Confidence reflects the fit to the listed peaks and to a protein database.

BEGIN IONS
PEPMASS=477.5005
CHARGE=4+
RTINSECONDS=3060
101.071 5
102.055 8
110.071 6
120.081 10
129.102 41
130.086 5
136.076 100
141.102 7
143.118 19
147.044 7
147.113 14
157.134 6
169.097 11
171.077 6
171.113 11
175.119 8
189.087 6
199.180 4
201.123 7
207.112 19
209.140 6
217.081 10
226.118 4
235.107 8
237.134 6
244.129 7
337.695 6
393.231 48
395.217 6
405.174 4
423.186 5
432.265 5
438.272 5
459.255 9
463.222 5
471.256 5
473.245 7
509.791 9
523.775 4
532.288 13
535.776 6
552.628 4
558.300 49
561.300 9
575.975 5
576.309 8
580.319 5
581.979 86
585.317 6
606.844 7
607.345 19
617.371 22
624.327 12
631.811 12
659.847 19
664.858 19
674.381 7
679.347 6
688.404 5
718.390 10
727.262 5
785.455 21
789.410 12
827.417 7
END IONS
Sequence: YAIREDIEKDIEKER
Probability: 0.99
Modifications: none
Molecular formula: C82H135N23O29
Theoretical neutral mass: 1905.9796 Da
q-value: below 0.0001
Measured neutral mass: 1905.973 Da
Annotation: 136.076: imm. Y, 581.979: y(14)^3, 558.300: y(13)^3, 207.112: a(2), 789.410: y(6), 561.300: y(4), 459.255: y(7)^2, 175.119: y(1), 102.055: imm. E, 235.107: b(2), 473.245: precursor-NH3^4, 244.129: int. KD, 674.381: y(5), 337.695: y(5)^2, 580.319: y(9)^2, 523.775: y(8)^2

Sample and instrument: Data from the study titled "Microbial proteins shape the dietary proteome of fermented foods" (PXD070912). Sample details: material: tempeh; extract: SDS lysate, S-Trap tryptic peptides. Cleaved with trypsin. These are HCD spectra acquired on Orbitrap Exploris 480.